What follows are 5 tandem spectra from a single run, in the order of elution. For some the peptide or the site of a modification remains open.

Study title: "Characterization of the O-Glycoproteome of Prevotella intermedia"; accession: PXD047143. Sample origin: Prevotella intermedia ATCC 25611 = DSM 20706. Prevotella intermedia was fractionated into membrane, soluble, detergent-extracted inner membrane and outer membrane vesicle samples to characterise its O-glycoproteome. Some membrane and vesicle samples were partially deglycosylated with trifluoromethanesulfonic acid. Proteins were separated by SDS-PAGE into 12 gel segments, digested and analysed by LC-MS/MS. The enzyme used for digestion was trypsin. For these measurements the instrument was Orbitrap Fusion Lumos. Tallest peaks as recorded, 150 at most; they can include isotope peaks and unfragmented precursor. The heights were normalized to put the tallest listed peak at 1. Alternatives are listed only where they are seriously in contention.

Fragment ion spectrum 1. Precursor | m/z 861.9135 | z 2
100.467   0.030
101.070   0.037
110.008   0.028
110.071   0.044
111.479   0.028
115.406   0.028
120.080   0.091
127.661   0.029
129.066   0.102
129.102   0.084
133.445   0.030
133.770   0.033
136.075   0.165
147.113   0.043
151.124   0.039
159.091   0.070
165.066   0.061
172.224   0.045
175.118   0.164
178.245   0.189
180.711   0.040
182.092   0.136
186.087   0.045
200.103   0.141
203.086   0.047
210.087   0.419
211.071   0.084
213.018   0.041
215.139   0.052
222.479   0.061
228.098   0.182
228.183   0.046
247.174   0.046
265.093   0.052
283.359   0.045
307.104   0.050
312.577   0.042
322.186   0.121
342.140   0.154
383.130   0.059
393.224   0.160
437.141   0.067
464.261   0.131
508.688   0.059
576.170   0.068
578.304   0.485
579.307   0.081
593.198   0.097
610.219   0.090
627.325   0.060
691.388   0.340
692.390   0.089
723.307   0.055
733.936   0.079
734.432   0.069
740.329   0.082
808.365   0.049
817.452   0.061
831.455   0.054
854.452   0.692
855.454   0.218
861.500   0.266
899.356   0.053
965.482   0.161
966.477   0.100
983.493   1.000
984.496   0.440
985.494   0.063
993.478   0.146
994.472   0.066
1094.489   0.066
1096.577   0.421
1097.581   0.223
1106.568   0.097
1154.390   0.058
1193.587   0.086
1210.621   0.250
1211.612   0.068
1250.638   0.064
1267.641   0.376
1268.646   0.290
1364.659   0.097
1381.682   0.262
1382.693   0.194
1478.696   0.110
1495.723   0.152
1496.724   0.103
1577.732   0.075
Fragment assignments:
ion	m/z
y1 +R	175.12
y2 +F	322.19
y3 +A	393.22
y4 +A	464.26
y5 +N	578.30
y6 +I	691.39
y7 +Y	854.45
y8 +E	983.49
y9 +I	1096.58
y10 +N	1210.62
y11 +G	1267.64
y12 +N	1381.68
y13 +N	1495.72
b2 +(ac)-NA	228.10
b3 +N	342.14
b7	740.33
y8-H2O	965.48
y10-NH3	1193.59
y12-NH3	1364.66
y13-NH3	1478.70
b2-H2O	210.09
b2-NH3	211.07
b6-NH3	610.22
b7-NH3	723.31
a1	129.07
a2	200.10
int. AN	186.09
imm F	120.08
imm Y	136.08
y5 13C	579.31
y6 13C	692.39
y7 13C	855.45
y8-H2O 13C	966.48
y8 13C	984.50
y8 13C2	985.49
y9 13C	1097.58
y11 13C	1268.65
y12 13C	1382.69
y13 13C	1496.72
Possible identities: {"(ac)-NANNGNIEYINAAFR": "80%"}

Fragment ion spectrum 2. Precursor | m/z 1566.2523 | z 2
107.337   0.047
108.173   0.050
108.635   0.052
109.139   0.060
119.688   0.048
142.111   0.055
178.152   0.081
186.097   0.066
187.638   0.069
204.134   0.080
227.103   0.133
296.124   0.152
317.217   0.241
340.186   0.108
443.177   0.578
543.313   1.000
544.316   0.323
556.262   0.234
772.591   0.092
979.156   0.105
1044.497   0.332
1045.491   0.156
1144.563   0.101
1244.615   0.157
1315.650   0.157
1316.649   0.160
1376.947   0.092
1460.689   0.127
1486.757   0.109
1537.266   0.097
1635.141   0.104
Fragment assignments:
ion	m/z
y2 +GK	204.13
y3 +I	317.22
y5 +PE	543.31
y10	1044.50
y12 +TV	1244.62
y13 +A	1315.65
b4	443.18
b5 +I	556.26
b13	1460.69
y21-NH3++	1144.56
b3-H2O	296.12
int. PE	227.10
int. PEI	340.19
y5 13C	544.32
y10 13C	1045.49
y13 13C	1316.65
Possible identities: {"(+26)-ESAEIVGDNYDKIEQVATVSANNDPEIGK": "40%"}

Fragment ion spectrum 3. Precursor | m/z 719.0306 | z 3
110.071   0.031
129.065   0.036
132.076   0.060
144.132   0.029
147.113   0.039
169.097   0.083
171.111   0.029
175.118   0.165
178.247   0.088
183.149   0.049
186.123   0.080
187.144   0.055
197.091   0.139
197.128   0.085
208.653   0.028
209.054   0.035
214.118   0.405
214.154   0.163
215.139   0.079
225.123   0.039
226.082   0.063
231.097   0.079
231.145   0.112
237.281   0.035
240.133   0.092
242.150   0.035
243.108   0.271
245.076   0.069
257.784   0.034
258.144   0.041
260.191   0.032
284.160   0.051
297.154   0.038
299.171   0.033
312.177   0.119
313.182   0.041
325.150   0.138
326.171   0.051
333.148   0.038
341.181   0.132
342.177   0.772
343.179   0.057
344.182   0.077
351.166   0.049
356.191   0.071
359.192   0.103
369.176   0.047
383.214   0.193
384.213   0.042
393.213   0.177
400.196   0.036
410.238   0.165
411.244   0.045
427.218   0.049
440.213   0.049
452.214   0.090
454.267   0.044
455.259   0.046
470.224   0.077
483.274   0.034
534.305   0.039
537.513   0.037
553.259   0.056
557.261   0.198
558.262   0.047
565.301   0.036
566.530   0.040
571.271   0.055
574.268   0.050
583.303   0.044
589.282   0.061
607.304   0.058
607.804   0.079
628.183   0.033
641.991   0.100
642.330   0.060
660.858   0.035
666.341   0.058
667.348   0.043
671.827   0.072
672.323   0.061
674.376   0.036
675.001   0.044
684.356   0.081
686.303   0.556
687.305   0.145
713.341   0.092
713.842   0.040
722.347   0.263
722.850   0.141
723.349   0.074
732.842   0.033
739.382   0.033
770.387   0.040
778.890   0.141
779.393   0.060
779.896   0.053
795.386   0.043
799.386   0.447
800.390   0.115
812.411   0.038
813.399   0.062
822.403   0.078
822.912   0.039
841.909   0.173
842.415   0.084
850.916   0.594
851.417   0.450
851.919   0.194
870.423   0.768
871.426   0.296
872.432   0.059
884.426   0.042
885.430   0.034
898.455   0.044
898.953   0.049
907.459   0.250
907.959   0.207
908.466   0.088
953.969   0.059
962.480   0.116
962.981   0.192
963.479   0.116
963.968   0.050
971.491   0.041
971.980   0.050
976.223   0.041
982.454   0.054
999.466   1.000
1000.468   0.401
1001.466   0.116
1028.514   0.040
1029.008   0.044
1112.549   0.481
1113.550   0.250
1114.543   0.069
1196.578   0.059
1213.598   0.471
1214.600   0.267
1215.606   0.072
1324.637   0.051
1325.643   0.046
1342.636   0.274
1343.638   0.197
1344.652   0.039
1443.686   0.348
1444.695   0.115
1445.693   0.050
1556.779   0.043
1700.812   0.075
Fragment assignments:
ion	m/z
y1 +R	175.12
y2 +H	312.18
y3 +A	383.21
y4 +M(cam)	571.27
y5 +D	686.30
y6 +I	799.39
y6++	400.20
y7 +A	870.42
y8 +E	999.47
y9 +L	1112.55
y10 +T	1213.60
y10++	607.30
y11 +E	1342.64
y11++	671.83
y12 +T	1443.69
y12++	722.35
y13 +L	1556.78
y13++	778.89
y14++ +S	822.40
y15 +G	1700.81
y15++	850.92
y16++ +I	907.46
y17++ +Q	971.49
y18++ +N	1028.51
b2 +VN	214.12
b3 +Q	342.18
b4 +I	455.26
y10-NH3	1196.58
y11-H2O	1324.64
y12-H2O++	713.34
y14-H2O++	813.40
y15-H2O++	841.91
y16-H2O++	898.46
y17-H2O++	962.48
y17-NH3++	962.98
b2-NH3	197.09
b3-NH3	325.15
a2	186.12
int. IG	171.11
int. LT-CO	187.14
int. LT-H2O	197.13
int. QI-CO	214.15
int. LT	215.14
int. TE	231.10
int. IGS-H2O	240.13
int. QI	242.15
int. NQ	243.11
int. IGS	258.14
int. QIG	299.17
int. LTE-H2O	326.17
int. LTE	344.18
int. NQI	356.19
int. GSLT	359.19
imm H	110.07
y2 13C	313.18
b3 13C	343.18
y3 13C	384.21
y10++ 13C	607.80
y11++ 13C	672.32
y5 13C	687.31
y12-H2O++ 13C	713.84
y12++ 13C	722.85
y12++ 13C2	723.35
y13++ 13C	779.39
y13++ 13C2	779.90
y6 13C	800.39
y15-H2O++ 13C	842.42
y15++ 13C	851.42
y15++ 13C2	851.92
y7 13C	871.43
y7 13C2	872.43
y16-H2O++ 13C	898.95
y16++ 13C	907.96
y16++ 13C2	908.47
y17-NH3++ 13C	963.48
y8 13C	1000.47
y8 13C2	1001.47
y18++ 13C	1029.01
y9 13C	1113.55
y10 13C	1214.60
y10 13C2	1215.61
y11-H2O 13C	1325.64
y11 13C	1343.64
y11 13C2	1344.65
y12 13C	1444.70
y12 13C2	1445.69
Possible identities: {"VNQIGSLTETLEAIDM(cam)AHR": "85%"}
Calculated mass: 2154.0739 Da; Source protein: Enolase (eno, A0A2G8IC41); Order not fixed by the main ion series: none

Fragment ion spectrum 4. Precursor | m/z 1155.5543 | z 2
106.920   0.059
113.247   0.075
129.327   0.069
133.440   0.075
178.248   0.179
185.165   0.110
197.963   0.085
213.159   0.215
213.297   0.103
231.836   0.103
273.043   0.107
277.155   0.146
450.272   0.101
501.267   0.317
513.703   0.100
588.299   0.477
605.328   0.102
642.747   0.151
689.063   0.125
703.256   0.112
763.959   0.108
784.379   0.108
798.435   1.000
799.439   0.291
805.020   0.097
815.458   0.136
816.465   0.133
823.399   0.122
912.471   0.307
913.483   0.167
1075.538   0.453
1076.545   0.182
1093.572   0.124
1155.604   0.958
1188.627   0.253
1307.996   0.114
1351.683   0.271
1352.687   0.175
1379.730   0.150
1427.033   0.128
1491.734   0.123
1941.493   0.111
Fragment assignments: none made
Possible identities: unassigned

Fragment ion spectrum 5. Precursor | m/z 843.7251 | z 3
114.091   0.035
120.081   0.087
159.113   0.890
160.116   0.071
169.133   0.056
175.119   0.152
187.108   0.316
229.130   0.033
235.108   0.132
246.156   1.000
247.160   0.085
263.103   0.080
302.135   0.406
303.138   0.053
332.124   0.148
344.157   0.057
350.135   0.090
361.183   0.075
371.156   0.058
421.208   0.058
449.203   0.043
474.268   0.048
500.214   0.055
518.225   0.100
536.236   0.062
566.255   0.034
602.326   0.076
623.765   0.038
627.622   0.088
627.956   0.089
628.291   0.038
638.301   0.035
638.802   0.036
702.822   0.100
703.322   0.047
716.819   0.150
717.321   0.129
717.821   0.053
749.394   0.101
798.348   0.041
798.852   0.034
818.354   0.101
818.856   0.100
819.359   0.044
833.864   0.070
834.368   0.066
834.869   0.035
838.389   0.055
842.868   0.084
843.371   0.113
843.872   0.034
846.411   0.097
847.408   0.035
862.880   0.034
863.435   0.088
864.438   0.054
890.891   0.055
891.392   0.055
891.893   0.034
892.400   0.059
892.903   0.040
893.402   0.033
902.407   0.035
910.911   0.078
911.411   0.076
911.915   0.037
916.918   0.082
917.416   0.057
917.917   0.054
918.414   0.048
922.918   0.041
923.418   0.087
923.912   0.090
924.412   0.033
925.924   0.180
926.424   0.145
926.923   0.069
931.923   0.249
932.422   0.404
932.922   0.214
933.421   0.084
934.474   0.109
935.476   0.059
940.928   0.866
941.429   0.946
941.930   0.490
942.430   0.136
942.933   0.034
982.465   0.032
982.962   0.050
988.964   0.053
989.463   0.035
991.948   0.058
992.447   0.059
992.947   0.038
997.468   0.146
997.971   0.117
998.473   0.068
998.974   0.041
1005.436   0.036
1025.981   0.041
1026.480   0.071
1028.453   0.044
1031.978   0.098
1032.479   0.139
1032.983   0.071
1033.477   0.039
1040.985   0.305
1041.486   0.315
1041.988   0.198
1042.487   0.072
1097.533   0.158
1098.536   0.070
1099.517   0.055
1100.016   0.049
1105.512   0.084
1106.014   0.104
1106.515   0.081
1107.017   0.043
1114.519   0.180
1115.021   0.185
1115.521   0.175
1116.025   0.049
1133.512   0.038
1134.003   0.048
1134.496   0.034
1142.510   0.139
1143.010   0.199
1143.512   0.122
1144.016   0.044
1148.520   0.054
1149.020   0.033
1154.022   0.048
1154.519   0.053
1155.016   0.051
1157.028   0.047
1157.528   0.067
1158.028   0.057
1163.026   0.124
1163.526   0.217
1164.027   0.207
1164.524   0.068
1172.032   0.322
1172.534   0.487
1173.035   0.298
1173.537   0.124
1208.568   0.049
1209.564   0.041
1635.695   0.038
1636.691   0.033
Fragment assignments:
ion	m/z
y1 +R	175.12
y2 +A	246.16
y3 +D	361.18
y4 +L	474.27
y5 +Q	602.33
y6 +F	749.39
y7 +N	863.44
y8 +A	934.47
y9 +Y	1097.53
y15++	892.40
y16++ +P	940.93
y17++ +I	997.47
y18++ +S	1040.99
y19++ +F	1114.52
y20++ +D	1172.03
b2 +SV	187.11
b3 +D	302.14
b4 +F	449.20
b5 +S	536.24
y2-NH3	229.13
y3-NH3	344.16
y7-NH3	846.41
y10-H2O++	623.77
y14-H2O++	833.86
y16-H2O++	931.92
y16-NH3++	932.42
y17-NH3++	988.96
y18-H2O++	1031.98
y18-NH3++	1032.48
y19-H2O++	1105.51
y20-H2O++	1163.03
y20-NH3++	1163.53
b5-H2O	518.23
a2	159.11
a4	421.21
int. FS	235.11
int. DF	263.10
int. DFS-H2O	332.12
int. DFS	350.14
imm F	120.08
a2 13C	160.12
y2 13C	247.16
b3 13C	303.14
y14-H2O++ 13C	834.37
y14-H2O++ 13C2	834.87
y7-NH3 13C	847.41
y7 13C	864.44
y15++ 13C	892.90
y15++ 13C2	893.40
y16-NH3++ 13C	932.92
y16-NH3++ 13C2	933.42
y8 13C	935.48
y16++ 13C	941.43
y16++ 13C2	941.93
y16++ 13C3	942.43
y17-NH3++ 13C	989.46
y17++ 13C	997.97
y17++ 13C2	998.47
y17++ 13C3	998.97
y18-NH3++ 13C	1032.98
y18-NH3++ 13C2	1033.48
y18++ 13C	1041.49
y18++ 13C2	1041.99
y18++ 13C3	1042.49
y9 13C	1098.54
y19-H2O++ 13C	1106.01
y19-H2O++ 13C2	1106.52
y19-H2O++ 13C3	1107.02
y19++ 13C	1115.02
y19++ 13C2	1115.52
y19++ 13C3	1116.03
y20-NH3++ 13C	1164.03
y20-NH3++ 13C2	1164.52
y20++ 13C	1172.53
y20++ 13C2	1173.04
y20++ 13C3	1173.54
Possible identities: {"SVDFSIPVGLSYEYANFQLDAR with a calcium ion in place of two protons (+37.947 Da) (unlocalised)": "90%"}